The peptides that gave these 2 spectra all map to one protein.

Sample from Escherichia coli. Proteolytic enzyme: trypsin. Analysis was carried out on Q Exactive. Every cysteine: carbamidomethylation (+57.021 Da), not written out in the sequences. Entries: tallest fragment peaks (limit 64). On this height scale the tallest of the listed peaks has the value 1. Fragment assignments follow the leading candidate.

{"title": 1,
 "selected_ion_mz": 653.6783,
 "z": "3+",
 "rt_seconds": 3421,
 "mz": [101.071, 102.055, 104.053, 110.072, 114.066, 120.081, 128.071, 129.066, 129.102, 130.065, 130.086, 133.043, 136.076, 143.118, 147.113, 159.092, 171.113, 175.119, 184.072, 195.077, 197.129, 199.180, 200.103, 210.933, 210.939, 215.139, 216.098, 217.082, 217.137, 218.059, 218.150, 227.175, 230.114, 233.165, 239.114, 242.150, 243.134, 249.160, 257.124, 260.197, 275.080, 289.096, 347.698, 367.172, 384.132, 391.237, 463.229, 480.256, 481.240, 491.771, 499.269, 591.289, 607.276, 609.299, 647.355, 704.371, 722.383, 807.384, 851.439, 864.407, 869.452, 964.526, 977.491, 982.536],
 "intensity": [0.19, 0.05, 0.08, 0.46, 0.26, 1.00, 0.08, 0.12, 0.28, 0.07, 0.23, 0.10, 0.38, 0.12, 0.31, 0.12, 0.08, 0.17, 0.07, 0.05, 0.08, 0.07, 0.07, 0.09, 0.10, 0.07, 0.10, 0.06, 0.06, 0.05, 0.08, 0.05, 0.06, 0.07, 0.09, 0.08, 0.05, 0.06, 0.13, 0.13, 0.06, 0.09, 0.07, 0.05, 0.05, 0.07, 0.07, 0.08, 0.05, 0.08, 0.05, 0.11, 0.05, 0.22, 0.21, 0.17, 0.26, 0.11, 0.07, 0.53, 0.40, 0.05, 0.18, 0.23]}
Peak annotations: 147.113: y1, 260.197: y2, 391.237: y3, 647.355: y6, 807.384: y7, 864.407: y8, 977.491: y9, 243.134: b2, 481.240: b4, 609.299: b5, 722.383: b6, 869.452: b7, 982.536: b8, 491.771: b8++, 129.102: y1-H2O, 130.086: y1-NH3, 463.229: b4-H2O, 591.289: b5-H2O, 704.371: b6-H2O, 851.439: b7-H2O, 964.526: b8-H2O, 102.055: a1, 215.139: a2, 129.066: int. GA, 143.118: int. LG-CO, 171.113: int. LG, 199.180: int. LL-CO, 200.103: int. AQ, 218.059: int. GC, 227.175: int. LL, 239.114: int. TH, 242.150: int. QL, 257.124: int. GAQ, 275.080: int. GCG, 289.096: int. CGA, 367.172: int. THQ, 480.256: int. ITHQ, 101.071: imm Q, 104.053: imm M, 110.072: imm H, 120.081: imm F, 133.043: imm C(cam)
Best hit: EITHQLFLLGCGAQMLK
Conf.: 0.99
Lower-ranked matches: none close

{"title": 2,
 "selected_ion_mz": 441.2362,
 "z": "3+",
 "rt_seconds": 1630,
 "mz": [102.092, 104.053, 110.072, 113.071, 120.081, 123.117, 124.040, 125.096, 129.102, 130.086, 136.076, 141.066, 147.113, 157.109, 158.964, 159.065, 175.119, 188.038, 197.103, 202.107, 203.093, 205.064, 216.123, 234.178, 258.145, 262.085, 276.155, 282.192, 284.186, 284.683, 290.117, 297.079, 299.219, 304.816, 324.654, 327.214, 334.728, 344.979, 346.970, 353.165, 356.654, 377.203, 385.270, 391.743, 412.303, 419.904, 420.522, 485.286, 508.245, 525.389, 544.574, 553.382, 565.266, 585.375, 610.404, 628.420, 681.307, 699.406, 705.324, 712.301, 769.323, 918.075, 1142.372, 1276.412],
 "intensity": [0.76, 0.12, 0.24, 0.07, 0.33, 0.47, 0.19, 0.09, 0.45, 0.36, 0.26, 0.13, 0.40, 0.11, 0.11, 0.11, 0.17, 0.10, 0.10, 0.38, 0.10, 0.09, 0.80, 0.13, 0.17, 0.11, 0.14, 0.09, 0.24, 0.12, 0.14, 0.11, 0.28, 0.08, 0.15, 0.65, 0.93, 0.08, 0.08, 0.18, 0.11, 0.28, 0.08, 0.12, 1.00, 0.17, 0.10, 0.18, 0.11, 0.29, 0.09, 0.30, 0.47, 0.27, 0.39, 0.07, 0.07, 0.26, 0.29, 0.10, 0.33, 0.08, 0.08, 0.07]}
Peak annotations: 147.113: y1, 276.155: y2, 377.203: y3, 508.245: y4, 565.266: y5, 712.301: y6, 356.654: y6++, 769.323: y7, 327.214: b3, 553.382: b5, 610.404: b6, 129.102: y1-H2O, 130.086: y1-NH3, 258.145: y2-H2O, 324.654: y6-CH4SO++, 705.324: y7-CH4SO, 197.103: b2-NH3, 299.219: a3, 525.389: a5, 419.904: prec-CH4SO+++, 262.085: int. GM[Oxidation]G, 290.117: int. GMT, 104.053: imm M
Best hit: RGLLIGM[Oxidation]GMTEK
Conf.: 0.99
Lower-ranked matches: none close

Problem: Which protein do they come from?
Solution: Putative acyl-CoA dehydrogenase AidB (aidB, P33224).

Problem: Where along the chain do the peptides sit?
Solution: RGLLIGMGMTEK (176-187), EITHQLFLLGCGAQMLK (484-500).

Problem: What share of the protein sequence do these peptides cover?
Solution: In residues: 29 of 541, or 5%.